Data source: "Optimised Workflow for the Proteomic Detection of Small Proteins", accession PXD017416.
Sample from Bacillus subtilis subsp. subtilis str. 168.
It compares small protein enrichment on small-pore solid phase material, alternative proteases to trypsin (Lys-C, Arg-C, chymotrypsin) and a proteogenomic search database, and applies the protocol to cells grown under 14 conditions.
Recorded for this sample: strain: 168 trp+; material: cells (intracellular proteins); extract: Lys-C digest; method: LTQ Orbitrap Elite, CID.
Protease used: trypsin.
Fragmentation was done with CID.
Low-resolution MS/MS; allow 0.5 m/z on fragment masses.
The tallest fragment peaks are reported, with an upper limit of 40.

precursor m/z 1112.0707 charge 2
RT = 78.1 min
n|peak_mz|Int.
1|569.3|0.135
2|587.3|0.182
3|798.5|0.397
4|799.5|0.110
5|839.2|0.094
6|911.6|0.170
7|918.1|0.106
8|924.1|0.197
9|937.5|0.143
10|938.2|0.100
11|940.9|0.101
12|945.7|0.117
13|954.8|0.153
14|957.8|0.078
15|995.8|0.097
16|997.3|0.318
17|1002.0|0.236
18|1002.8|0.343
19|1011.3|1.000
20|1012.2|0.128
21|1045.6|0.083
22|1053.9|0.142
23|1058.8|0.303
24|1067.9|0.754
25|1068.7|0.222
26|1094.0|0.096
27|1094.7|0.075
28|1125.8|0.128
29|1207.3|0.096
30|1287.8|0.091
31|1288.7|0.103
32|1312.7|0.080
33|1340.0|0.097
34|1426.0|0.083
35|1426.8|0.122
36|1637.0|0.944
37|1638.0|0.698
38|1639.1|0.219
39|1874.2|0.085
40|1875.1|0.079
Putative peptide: TGEWLPAETLDVIREYFIA
Certainty: 0.90
Calculated monoisotopic mass: 2222.1259 Da; Matched intensity: 62%; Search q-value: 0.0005; Source protein: Isocitrate dehydrogenase [NADP] (icd, P39126); Location: 71-89; Taxon: Bacillus subtilis; Neutral mass: 2222.127 Da; Peptide ends: one end was not made by the enzyme
Identified fragments: b17 2+ at 1011.3, y14 at 1637.0, b18 2+ at 1067.9, y14 isotope at 1638.0, y6 at 798.5, b18-H2O 2+ at 1058.8, b5 at 587.3, y7 at 911.6, b16 2+ at 937.5, b5-H2O at 569.3, y9 at 1125.8, y6 isotope at 799.5, y11 at 1340.0, b16 at 1874.2, b12 at 1312.7, b16 isotope at 1875.1, a9 at 957.8